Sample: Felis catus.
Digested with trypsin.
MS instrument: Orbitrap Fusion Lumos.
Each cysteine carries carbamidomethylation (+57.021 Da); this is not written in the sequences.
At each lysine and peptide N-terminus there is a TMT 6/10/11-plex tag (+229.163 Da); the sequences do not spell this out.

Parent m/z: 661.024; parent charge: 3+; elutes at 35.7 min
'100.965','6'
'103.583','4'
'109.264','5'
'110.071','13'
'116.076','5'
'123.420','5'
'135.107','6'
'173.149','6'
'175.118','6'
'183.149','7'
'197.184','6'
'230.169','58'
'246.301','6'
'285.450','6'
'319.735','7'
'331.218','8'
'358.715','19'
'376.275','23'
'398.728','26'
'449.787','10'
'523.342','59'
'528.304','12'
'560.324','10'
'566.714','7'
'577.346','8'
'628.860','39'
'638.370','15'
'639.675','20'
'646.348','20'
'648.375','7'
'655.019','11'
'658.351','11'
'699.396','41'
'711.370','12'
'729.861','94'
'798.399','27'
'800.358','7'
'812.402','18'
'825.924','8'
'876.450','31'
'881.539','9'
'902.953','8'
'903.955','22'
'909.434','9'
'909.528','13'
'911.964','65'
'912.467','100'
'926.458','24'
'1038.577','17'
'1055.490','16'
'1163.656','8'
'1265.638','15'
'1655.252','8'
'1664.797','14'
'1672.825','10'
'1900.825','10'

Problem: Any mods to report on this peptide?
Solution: None to report.

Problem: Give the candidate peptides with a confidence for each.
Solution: TTQRPLEQCDFK (near certain)

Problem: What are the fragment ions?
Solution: y1 376.275, y2 523.342, y3 638.370, y4 798.399, y5 926.458, y8 1265.638, y9++ 711.370, y11++ 825.924, b1 331.218, b3 560.324, b4++ 358.715, b7++ 528.304, b10++ 729.861, y5-NH3 909.434, b4-NH3 699.396, b5-NH3++ 398.728, b6-NH3 909.528, b7-NH3 1038.577, parent-H2O+++ 655.019, intact tag 230.169

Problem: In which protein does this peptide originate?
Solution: Cathelicidin antimicrobial peptide C-terminal domain-containing protein (CAMP, A0ABI8AQL2), residues 121 to 132.

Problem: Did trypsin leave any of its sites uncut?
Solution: None present.

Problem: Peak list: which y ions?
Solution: y1, y2, y3, y4, y5, y8, y9 and y11.

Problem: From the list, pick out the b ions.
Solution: b1, b3, b4, b7 and b10.